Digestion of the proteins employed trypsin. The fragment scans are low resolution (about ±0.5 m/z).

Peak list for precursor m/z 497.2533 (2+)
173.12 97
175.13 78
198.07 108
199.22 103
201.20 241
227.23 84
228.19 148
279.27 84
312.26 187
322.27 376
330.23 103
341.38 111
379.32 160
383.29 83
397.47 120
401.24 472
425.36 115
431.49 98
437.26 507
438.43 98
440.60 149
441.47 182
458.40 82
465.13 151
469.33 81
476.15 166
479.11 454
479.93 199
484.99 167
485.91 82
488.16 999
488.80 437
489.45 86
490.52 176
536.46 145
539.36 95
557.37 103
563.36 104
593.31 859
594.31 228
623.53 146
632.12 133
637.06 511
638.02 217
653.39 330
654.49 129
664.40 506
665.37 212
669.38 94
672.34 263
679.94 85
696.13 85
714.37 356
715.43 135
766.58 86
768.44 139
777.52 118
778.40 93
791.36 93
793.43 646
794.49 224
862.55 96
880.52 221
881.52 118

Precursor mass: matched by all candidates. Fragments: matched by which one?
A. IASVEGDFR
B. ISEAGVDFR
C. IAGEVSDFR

Option B, ISEAGVDFR. The counts of b and y ions that match are 9 for A, 16 for B and 9 for C.

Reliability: 0.99
Fragment ions:
ion	m/z
a2+	173.12
y1+	175.13
b2+	201.20
b3-H2O+	312.26
y2+	322.27
b3+	330.23
b4-H2O+	383.29
y7++	397.47
b4+	401.24
y3+	437.26
y3+ iso1	438.43
parent-H2O++	488.16
y4+	536.46
b6-H2O+	539.36
b6+	557.37
y5+	593.31
y5+ iso1	594.31
y6+	664.40
y6+ iso1	665.37
b7+	672.34
y7+	793.43
y7+ iso1	794.49
y8+	880.52
y8+ iso1	881.52